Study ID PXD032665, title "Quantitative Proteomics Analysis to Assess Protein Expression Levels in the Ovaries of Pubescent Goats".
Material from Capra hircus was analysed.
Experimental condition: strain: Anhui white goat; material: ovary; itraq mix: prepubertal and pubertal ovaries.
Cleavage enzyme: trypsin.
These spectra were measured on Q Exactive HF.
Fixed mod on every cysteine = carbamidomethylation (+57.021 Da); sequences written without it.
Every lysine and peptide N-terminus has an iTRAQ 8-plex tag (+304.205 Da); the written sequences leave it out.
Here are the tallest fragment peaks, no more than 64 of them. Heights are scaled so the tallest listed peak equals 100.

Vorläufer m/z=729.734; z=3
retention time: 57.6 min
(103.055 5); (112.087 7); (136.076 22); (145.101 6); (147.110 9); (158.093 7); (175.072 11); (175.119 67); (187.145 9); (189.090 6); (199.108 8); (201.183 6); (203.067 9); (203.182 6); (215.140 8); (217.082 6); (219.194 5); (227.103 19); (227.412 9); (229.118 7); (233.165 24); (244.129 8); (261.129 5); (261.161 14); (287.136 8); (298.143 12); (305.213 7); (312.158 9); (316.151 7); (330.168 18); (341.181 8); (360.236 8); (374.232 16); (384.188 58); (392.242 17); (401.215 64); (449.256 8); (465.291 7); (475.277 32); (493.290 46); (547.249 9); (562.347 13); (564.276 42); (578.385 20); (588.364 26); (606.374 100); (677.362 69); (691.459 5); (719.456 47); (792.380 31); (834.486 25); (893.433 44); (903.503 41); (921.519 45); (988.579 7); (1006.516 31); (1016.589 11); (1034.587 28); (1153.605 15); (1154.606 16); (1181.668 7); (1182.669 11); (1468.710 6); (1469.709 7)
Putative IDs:
- STLIN(deam)SLFLTDLYPER: 99%
Modifications: deamidation on N5
Intensity explained: 84%
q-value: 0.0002
Stretches of unproven order: P14-E15
Assignments: 112.09 (immonium R-17); 136.08 (immonium Y); 158.09 (y1-17); 175.07 (int. N(deam)S-28); 175.12 (y1); 187.15 (int. TL-28); 199.11 (int. PE-28); 203.07 (int. N(deam)S); 215.14 (int. TL); 217.08 (int. TD); 227.10 (int. PE); 229.12 (int. IN(deam)); 287.14 (y2-17); 305.21 (whole tag); 316.15 (int. IN(deam)S); 384.19 (y3-17); 392.24 (b1); 401.22 (y3); 465.29 (a2); 475.28 (b2-18); 493.29 (b2); 547.25 (y4-17); 564.28 (y4); 578.39 (a3); 588.36 (b3-18); 606.37 (b3); 677.36 (y5); 691.46 (a4); 719.46 (b4); 792.38 (y6); 834.49 (b5); 893.43 (y7); 903.50 (b6-18); 921.52 (b6); 1006.52 (y8); 1016.59 (b7-18); 1034.59 (b7); 1153.61 (y9); 1154.61 (y9 13C); 1181.67 (b8); 1182.67 (b8 13C); 1468.71 (y12); 1469.71 (y12 13C)